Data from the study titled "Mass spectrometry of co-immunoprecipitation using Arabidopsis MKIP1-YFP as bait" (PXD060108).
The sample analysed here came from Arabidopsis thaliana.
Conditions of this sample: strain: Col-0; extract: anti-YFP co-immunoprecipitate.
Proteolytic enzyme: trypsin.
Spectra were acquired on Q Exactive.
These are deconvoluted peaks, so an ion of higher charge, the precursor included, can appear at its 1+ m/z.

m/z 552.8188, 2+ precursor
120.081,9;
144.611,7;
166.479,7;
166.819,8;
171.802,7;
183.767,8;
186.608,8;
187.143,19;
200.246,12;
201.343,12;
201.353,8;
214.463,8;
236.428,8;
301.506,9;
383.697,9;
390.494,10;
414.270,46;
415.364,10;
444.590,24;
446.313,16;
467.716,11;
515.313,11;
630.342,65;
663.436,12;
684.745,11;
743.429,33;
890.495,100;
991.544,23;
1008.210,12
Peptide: ITFIDTPGLK
Match confidence: very strong
Modified residues: none
Elemental formula: C52H85N11O15
Error: +0.3 ppm
Share of listed intensity explained: 59%
Backbone bonds with an ion: 6 of 9
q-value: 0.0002
Observed mass: 1103.623 Da
Assignments: y8 at 890.50; y6 at 630.34; y4 at 414.27; y7 at 743.43; y9 at 991.54; a2 at 187.14; y5 at 515.31; immonium F at 120.08